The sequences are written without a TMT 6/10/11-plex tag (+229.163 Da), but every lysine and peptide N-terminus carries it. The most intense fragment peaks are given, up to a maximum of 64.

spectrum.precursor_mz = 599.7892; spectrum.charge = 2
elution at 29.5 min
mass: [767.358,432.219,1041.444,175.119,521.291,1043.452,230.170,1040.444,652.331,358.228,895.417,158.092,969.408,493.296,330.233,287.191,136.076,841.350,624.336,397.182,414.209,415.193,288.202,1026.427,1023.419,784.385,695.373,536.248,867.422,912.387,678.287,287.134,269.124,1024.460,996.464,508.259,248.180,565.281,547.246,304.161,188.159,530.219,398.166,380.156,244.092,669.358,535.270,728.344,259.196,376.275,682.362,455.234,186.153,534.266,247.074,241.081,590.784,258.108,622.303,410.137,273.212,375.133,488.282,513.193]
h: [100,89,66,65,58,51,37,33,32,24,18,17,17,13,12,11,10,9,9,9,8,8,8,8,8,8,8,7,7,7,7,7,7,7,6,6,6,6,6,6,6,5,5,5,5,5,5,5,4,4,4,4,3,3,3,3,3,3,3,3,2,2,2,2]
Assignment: GAYMDQER
Posterior probability: 0.99
Lower-ranked matches: n/a
PTMs: only the fixed ones; Explained intensity: 66%; Bonds covered: 7 of 7; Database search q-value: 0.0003; From protein: Proline dehydrogenase 1, mitochondrial (slgA, Q04499); Position in protein: 512-519; Protein's organism: Drosophila melanogaster; Residues whose order the peaks leave open: none
Peaks accounted for: 175.119: y1; 304.161: y2; 432.219: y3; 547.246: y4; 678.287: y5; 841.350: y6; 912.387: y7; 287.191: b1; 358.228: b2; 521.291: b3; 652.331: b4; 767.358: b5; 895.417: b6; 1024.460: b7; 158.092: y1-NH3; 287.134: y2-NH3; 414.209: y3-H2O; 415.193: y3-NH3; 530.219: y4-NH3; 259.196: a1; 330.233: a2; 493.296: a3; 624.336: a4; 867.422: a6; 996.464: a7; 590.784: precursor-H2O++; 244.092: int(DQ); 247.074: int(MD); 258.108: int(QE); 375.133: int(MDQ); 410.137: int(YMD); 136.076: imm. Y; 230.170: intact tag

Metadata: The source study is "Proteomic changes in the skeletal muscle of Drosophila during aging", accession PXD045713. Sample origin: Drosophila melanogaster. Sample conditions: run type: fraction series; strain: w1118; material: thorax (skeletal muscle), male; mixed conditions: age 1 week and 8 weeks; fraction: 4. The digesting enzyme was trypsin. Spectra were recorded on Orbitrap Fusion using HCD fragmentation.